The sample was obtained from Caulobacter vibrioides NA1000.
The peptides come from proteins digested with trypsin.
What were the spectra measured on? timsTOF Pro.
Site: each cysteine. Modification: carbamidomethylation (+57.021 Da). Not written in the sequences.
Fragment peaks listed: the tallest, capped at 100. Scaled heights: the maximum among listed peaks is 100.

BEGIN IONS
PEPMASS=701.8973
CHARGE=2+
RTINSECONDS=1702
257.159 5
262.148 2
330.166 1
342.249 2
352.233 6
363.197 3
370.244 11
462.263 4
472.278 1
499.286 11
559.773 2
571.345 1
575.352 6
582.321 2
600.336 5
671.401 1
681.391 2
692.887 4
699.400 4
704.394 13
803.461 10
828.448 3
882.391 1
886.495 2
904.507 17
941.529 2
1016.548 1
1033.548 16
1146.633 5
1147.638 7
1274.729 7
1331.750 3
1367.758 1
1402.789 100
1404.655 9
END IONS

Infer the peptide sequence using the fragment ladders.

The precursor at m/z 701.8973, charge 2+, has a neutral mass of 1401.780 Da.

y ladder (C-terminus first), start = water + proton (19.018):
y2 262.148: +243.130 = a gap that may be D + K, or R + S (this step gives no order)
y3 363.197: +101.049 = T
y4 462.263: +99.066 = V
y5 575.352: +113.089 = L/I
y6 704.394: +129.042 = E
y7 803.461: +99.067 = V
y8 904.507: +101.046 = T
y9 1033.548: +129.041 = E
y10 1146.633: +113.085 = L/I
y11 1274.729: +128.096 = K
y12 1331.750: +57.021 = G
Spacing between the final y ion and MH+: 71.04 = A

For the b series, read from the N-terminus and start from a proton (1.007):
b? 257.159: +256.152 = a gap that may be K + Q (this step gives no order)
b? 370.244: +113.085 = L/I
b? 499.286: +129.042 = E
b? 600.336: +101.050 = T
b? 699.400: +99.064 = V
b? 828.448: +129.048 = E
b? 941.529: +113.081 = L/I

The steps fix AGKLETVELVT<243.130>, where a mass stands for residues that they leave open. Leu and Ile weigh the same, so both are written L.

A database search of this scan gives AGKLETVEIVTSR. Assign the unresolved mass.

243.130: SR, 243.133 by calculation
Total: 1401.783 Da calculated, 1401.780 Da from the precursor.

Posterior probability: 99%
Interpreted peaks: 257.159 (b3), 262.148 (y2), 330.166 (internal-ETV), 342.249 (a4), 352.233 (b4-18), 363.197 (y3), 370.244 (b4), 462.263 (y4), 472.278 (internal-KLET), 499.286 (b5), 575.352 (y5), 582.321 (b6-18), 600.336 (b6), 681.391 (b7-18), 692.887 (precursor-18^2), 699.400 (b7), 704.394 (y6), 803.461 (y7), 828.448 (b8), 886.495 (y8-18), 904.507 (y8), 941.529 (b9), 1033.548 (y9), 1146.633 (y10), 1274.729 (y11), 1331.750 (y12), 1402.789 (precursor)